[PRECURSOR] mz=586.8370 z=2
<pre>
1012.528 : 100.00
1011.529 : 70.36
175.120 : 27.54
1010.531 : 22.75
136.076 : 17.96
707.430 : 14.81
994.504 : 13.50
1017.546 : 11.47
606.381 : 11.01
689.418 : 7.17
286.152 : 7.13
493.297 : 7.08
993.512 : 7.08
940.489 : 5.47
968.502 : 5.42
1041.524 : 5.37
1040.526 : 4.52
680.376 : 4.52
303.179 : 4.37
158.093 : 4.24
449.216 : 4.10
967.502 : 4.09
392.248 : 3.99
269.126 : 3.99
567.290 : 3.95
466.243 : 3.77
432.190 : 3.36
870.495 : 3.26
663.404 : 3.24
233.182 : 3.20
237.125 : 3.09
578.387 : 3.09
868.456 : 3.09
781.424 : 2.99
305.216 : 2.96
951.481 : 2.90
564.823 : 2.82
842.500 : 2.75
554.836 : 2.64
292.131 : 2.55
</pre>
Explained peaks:
175.120,y1 +R
303.179,y2 +Q
466.243,y3 +Y
567.290,y4 +T
680.376,y5 +L
781.424,y6 +T
392.248,b1 +[+304.2071]-S
493.297,b2 +T
606.381,b3 +L
707.430,b4 +T
870.495,b5 +Y
158.093,y1-NH3
286.152,y2-NH3
449.216,y3-NH3
689.418,b4-H2O
578.387,a3
842.500,a5
136.076,immonium Y
305.216,whole tag
Proposed peptides:
1. [+304.2071]-STLTYQR, probability 0.99
Formula: C45[13C]7H86N12[15N]2O16; Share of listed intensity explained: 33%; Backbone bonds with an ion: 6 of 6; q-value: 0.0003; From protein: Plakophilin-4 (Pkp4, Q68FH0); Location: 460-466; Observed mass: 1171.659 Da; Residues the ladder does not order: none

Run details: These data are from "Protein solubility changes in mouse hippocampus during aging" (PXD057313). The sample analysed here came from Mus musculus. Hippocampal tissue fractions run on short gels, in-gel trypsin digestion, TMT18-plex labelling, pooled, basic pH RP fractionation, nano C18 90 min gradient LC-MS/MS on Orbitrap Exploris 480, data-dependent HCD. Sample conditions: run type: fraction series; material: hippocampus; fraction: 40. The enzyme used for digestion was trypsin. Which instrument and fragmentation? Orbitrap Exploris 480 and HCD.